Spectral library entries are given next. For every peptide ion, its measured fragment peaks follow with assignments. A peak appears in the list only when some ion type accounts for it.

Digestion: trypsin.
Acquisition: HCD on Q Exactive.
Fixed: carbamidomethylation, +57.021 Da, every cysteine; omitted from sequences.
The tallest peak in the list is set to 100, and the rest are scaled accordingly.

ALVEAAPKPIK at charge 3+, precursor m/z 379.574
853.514: 18 (y8+)
835.501: 3 (y8-H2O+)
724.471: 42 (y7+)
653.434: 10 (y6+)
582.397: 29 (y5+)
533.335: 1 (y10++)
485.343: 3 (y4+)
476.795: 18 (y9++)
436.291: 5 (internal PKPI)
427.262: 9 (y8++)
418.256: 22 (y8-H2O++)
371.192: 4 (internal VEAA)
362.739: 8 (y7++)
357.249: 25 (y3+)
339.238: 1 (y3-H2O+)
327.221: 4 (y6++)
300.155: 16 (internal VEA)
297.191: 1 (internal APK)
291.702: 9 (y5++)
272.124: 1 (internal EAA)
229.118: 37 (internal VE)
226.155: 23 (internal PK)
213.160: 7 (internal LV)
211.143: 1 (internal PI)
201.123: 41 (internal VE-CO)
201.087: 3 (internal EA)
185.165: 16 (internal LV-CO)
185.128: 24 (b2+)
183.150: 2 (internal PI-CO)
173.092: 3 (internal EA-CO)
157.134: 100 (a2+)
147.113: 13 (y1+)
143.081: 1 (internal AA)
130.086: 7 (y1-NH3+)
129.102: 13 (y1-H2O+)
115.087: 2 (internal AA-CO)
102.055: 6 (immonium E)
86.097: 82 (immonium L/I)
84.082: 6 (immonium K-NH3)
ID confidence: 0.99